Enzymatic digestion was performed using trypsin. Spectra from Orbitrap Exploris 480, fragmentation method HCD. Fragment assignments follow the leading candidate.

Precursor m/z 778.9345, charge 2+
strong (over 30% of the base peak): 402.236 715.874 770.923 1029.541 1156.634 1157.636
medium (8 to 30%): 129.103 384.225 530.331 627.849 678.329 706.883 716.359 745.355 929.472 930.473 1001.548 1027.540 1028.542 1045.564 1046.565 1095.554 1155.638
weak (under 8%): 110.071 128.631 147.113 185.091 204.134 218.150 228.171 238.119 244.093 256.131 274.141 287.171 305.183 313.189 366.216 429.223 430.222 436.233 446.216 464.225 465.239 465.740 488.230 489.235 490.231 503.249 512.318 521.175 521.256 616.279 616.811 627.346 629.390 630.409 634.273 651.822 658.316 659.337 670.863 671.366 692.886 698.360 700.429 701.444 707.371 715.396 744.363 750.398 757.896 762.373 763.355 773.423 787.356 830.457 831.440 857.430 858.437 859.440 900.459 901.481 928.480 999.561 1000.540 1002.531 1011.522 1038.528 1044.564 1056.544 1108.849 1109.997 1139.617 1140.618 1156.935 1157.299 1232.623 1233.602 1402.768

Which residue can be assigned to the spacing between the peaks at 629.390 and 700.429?
It works out to 71.039, which fits alanine (A) (residue mass 71.037).

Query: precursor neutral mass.
The calculation (m/z − 1.00728) × 2 returns 1555.854 Da.

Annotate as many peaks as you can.
mz,ion
147.113,y1 +K
218.150,y2 +A
305.183,y3 +S
402.236,y4 +P
530.331,y5 +K
629.390,y6 +V
700.429,y7 +A
488.230,b4
616.279,b6 +GA
857.430,b8 +QL
429.223,b8++
928.480,b9 +A
1027.540,b10 +V
1155.638,b11 +K
129.103,y1-H2O
287.171,y3-H2O
384.225,y4-H2O
512.318,y5-H2O
238.119,PSA-H2O internal
256.131,PSA internal
313.189,AQL internal

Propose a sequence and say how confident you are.
RMAEGAQLAVKPSAK
Match confidence: 0.99

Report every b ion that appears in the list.
b4, b6, b8, b9, b10 and b11.

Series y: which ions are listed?
y1, y2, y3, y4, y5, y6 and y7.

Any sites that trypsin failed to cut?
1 left uncut: after R1.

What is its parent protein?
5,10-methylenetetrahydromethanopterin reductase (mer, Q6M159, Methanococcus maripaludis), residues 129 to 143.